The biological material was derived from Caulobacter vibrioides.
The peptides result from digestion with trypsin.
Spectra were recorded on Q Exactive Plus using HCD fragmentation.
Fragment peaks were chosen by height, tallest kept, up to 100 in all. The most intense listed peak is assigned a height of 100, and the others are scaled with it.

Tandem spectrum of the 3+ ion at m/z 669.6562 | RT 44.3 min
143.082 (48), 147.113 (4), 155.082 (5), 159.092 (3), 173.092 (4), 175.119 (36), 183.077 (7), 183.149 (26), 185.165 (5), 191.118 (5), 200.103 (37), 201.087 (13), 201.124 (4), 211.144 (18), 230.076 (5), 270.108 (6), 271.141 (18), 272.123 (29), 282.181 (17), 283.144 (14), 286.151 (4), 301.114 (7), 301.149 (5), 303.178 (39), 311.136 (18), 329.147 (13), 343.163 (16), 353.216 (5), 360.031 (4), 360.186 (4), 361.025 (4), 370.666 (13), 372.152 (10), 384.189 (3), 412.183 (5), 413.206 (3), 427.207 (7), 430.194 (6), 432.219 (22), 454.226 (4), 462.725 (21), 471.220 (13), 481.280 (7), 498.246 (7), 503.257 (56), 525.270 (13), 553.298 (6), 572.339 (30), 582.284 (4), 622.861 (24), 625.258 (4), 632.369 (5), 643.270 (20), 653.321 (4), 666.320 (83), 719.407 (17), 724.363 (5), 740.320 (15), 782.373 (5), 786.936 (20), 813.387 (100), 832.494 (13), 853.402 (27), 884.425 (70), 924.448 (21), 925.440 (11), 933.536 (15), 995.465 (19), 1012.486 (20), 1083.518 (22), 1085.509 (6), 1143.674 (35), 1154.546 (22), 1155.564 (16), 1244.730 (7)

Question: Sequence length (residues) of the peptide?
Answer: 20 residues.

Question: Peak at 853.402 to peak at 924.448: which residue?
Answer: The interval measures 71.046 and matches alanine (A), residue mass 71.037.

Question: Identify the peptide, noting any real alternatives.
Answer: AAEAQGDPIAAQAFYAEGAR
Match probability: 99%
Other contenders: none close

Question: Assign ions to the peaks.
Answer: b2 at 143.082, int. AE-CO at 173.092, y1 at 175.119, int. AE-H2O at 183.077, int. PI-CO at 183.149, int. AQ at 200.103, int. AE at 201.087, int. PI at 211.144, int. GDP at 270.108, int. AAQ at 271.141, b3 at 272.123, int. PIA at 282.181, y3-NH3 at 286.151, int. QGD at 301.114, y3 at 303.178, int. EAQ-H2O at 311.136, int. EAQ at 329.147, b4 at 343.163, int. PIAA at 353.216, int. AQGD at 372.152, y4 at 432.219, b5 at 471.220, int. PIAAQ at 481.280, y5 at 503.257, b7-H2O at 625.258, b7 at 643.270, y6 at 666.320, b8 at 740.320, y7 at 813.387, b9 at 853.402, y8 at 884.425, b10 at 924.448, b11 at 995.465, y9 at 1012.486, y10 at 1083.518, y11 at 1154.546

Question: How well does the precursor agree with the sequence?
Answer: m/z calculated: 669.6571. Resulting error: -1.3 ppm.

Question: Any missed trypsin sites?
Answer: Count: 0.